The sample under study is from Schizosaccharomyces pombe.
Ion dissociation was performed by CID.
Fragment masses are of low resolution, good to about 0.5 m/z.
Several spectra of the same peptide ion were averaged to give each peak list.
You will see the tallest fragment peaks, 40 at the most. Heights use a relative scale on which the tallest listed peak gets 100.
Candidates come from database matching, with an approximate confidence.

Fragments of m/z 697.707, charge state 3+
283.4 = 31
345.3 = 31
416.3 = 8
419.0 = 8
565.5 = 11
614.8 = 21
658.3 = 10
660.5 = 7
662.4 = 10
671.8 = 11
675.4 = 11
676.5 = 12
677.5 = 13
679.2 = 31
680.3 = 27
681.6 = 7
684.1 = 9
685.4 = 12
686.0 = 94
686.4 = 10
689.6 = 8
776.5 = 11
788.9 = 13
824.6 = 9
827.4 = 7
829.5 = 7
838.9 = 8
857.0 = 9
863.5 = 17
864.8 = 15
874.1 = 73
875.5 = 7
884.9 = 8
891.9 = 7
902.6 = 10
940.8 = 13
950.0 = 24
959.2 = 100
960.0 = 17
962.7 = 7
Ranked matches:
1. LFHYGVDLALVSTC[Carbamidomethyl]VAGIR, 99%
Modifications: carbamidomethylation on C14; Elemental formula: C95H151N25O26S; Calculated monoisotopic mass: 2090.0983 Da; Share of listed intensity explained: 46%; From protein: Mitofissin (atg44, Q10167); Species: Schizosaccharomyces pombe
Marked peaks:
* 959.2 = b18++
* 874.1 = b16++
* 345.3 = y3
* 950.0 = b18-H2O++
* 614.8 = b11++
* 863.5 = y8
* 788.9 = b14++
* 675.4 = y6
* 776.5 = y7
* 658.3 = b12++ or y6-NH3
* 902.6 = b17++
* 416.3 = y4
* 962.7 = y9
* 829.5 = b15-H2O++